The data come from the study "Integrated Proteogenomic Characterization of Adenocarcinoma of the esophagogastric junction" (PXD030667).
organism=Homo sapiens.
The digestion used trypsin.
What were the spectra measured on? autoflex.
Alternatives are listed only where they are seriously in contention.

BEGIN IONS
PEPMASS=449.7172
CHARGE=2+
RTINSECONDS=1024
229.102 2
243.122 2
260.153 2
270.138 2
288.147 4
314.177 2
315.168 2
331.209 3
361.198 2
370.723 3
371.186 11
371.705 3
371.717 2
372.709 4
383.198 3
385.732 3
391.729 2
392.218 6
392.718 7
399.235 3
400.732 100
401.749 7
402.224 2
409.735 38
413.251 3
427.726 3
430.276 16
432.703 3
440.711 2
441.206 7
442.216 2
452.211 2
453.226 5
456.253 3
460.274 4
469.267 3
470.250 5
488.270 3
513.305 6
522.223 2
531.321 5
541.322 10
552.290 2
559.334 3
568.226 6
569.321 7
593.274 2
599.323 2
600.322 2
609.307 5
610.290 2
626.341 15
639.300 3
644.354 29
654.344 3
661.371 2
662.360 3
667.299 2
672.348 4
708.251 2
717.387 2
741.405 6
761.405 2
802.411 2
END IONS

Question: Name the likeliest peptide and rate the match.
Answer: RMT[+79.9663]VVGR
Chance of being right: 0.99
Close rivals: none found

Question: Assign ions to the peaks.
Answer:
400.73 → precursor-H3PO4++
644.35 → y6-H3PO4
430.28 → y4
626.34 → b6-H3PO4
371.19 → b3-H3PO4
569.32 → b5-H3PO4
441.21 → precursor-NH3++
568.23 → b4
470.25 → b4-H3PO4
288.15 → b2
331.21 → y3
413.25 → y4-NH3
639.30 → a5
440.71 → precursor-H2O++
260.15 → a2
667.30 → b5
593.27 → y5-H2O
314.18 → y3-NH3
270.14 → b2-H2O

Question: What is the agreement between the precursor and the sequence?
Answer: The error is -6.4 ppm, given a calculated m/z of 449.7201.